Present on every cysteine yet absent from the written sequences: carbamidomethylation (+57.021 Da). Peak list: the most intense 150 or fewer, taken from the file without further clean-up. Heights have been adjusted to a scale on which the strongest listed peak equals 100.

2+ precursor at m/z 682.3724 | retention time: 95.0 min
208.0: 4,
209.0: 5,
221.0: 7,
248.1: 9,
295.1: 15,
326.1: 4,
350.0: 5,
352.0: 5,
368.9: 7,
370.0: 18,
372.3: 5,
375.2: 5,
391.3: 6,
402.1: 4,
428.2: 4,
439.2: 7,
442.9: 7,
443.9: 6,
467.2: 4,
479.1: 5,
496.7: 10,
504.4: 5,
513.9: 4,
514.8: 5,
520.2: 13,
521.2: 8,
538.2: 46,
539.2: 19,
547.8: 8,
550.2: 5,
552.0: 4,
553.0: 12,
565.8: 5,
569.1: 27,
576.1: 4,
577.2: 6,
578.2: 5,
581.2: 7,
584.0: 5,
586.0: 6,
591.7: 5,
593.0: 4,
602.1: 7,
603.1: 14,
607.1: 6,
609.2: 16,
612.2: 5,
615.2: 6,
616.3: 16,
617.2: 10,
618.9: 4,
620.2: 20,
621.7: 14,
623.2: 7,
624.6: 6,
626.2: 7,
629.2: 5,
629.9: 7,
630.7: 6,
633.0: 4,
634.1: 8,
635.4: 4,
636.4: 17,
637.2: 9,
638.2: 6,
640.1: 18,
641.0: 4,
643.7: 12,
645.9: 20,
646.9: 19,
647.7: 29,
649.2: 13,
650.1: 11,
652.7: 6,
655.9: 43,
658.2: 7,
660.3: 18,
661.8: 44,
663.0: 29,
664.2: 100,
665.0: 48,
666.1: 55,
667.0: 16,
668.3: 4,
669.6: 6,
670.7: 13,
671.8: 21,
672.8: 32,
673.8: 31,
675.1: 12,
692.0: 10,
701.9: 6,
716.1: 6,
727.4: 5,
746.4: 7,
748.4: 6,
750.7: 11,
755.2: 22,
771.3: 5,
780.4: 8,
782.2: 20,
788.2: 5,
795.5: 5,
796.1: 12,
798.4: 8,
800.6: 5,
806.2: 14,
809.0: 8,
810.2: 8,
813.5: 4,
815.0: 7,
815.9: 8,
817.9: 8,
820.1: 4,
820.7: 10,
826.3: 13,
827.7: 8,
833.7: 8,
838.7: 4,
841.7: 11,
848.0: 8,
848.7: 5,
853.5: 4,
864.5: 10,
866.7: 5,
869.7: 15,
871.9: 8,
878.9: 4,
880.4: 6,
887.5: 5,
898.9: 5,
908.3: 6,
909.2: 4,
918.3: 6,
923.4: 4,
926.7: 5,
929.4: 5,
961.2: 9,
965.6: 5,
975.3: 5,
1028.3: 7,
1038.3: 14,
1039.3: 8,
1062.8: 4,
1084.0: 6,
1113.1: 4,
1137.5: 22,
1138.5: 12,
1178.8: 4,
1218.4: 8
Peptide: LIVENWAPFFK
Estimated probability: 90%
Calculated mass: 1362.7336 Da
Precursor mass error: -2.5 ppm
Matched intensity: 14%
Bond coverage: 5 of 10
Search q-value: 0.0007
Neutral mass: 1362.730 Da
Ion assignments:
538.2  y_4
609.2  y_5
1038.3  y_8
1137.5  y_9
326.1  b_3
755.2  b_6
826.3  b_7
923.4  b_8
209.0  b_2-H2O
520.2  y_4-H2O or y_8++
569.1  b_5 or y_9++
539.2  y_4 M+1
1039.3  y_8 M+1
1138.5  y_9 M+1

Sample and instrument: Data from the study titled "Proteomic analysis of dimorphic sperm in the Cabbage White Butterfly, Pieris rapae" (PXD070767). The sample comes from Pieris rapae rapae. Sample conditions: health: wild-caught adult male. The proteins underwent trypsin digestion. Peptides were fragmented with CID and the spectra were recorded on Orbitrap Fusion Lumos. Expect fragment mass errors of up to 0.5 m/z.